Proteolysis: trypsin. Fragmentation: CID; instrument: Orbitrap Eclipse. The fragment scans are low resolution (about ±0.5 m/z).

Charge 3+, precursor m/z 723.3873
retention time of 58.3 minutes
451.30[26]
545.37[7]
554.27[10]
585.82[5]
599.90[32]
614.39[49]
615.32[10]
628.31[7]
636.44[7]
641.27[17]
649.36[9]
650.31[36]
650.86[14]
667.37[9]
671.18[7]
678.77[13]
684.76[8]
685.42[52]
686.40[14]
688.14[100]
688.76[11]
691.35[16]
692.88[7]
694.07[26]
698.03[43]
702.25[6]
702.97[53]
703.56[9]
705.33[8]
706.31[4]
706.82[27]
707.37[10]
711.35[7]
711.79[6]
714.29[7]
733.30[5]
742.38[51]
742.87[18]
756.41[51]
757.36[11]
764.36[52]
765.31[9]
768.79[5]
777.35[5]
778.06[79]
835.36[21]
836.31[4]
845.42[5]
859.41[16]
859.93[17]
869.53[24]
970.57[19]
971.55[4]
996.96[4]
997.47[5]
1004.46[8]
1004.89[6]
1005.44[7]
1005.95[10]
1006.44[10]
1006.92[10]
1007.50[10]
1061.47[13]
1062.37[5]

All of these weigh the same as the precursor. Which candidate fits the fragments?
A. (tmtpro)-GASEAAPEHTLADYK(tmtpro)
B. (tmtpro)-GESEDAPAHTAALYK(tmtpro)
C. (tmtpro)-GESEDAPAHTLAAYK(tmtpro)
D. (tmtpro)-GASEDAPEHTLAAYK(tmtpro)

Pick D, (tmtpro)-GASEDAPEHTLAAYK(tmtpro). Matched b and y ions by option: 8 for A, 12 for B, 15 for C and 19 for D.

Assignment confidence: 0.99
Peak identities:
- 451.30: y1
- 614.39: y2
- 685.42: y3
- 756.41: y4
- 869.53: y5
- 970.57: y6
- 554.27: y7 2+
- 702.97: y10 2+
- 649.36: b4
- 764.36: b5
- 835.36: b6
- 1061.47: b8
- 599.90: b9 2+
- 650.31: b10 2+
- 706.82: b11 2+
- 742.38: b12 2+
- 778.06: b13 2+
- 641.27: b10-H2O 2+
- 698.03: b11-H2O 2+
- 667.37: y9 2+ or y3-H2O
- 859.41: b14 2+ or y13-H2O 2+
- 615.32: y2 13C
- 686.40: y3 13C
- 757.36: y4 13C
- 765.31: b5 13C
- 836.31: b6 13C
- 971.55: y6 13C
- 1062.37: b8 13C